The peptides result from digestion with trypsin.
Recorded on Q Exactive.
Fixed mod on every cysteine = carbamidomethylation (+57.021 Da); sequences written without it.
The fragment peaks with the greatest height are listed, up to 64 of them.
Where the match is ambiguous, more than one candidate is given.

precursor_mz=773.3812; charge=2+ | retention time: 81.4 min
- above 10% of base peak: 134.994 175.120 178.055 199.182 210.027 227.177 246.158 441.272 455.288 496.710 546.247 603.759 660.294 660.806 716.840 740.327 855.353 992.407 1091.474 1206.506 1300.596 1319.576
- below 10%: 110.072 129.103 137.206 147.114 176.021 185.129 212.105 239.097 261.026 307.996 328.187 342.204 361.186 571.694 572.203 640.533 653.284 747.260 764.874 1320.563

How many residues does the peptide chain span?
Number of residues: 13.

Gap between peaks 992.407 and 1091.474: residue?
gap=99.067; residue=valine (V); residue mass=99.068

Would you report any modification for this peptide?
No, none to report.

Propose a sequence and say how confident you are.
ILLDVHDSYEDAR
How sure: almost certain, 99%

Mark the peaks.
175.120 y1
246.158 y2
361.186 y3
653.284 y5
740.327 y6
855.353 y7
992.407 y8
496.710 y8^2
1091.474 y9
546.247 y9^2
1206.506 y10
603.759 y10^2
1319.576 y11
660.294 y11^2
716.840 y12^2
227.177 b2
455.288 b4
1300.596 b11
199.182 a2
764.874 precursor-NH3^2
328.187 internal LDV
342.204 internal LLD
441.272 internal LLDV
110.072 Imm-H

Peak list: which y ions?
y1, y2, y3, y5, y6, y7, y8, y9, y10, y11 and y12.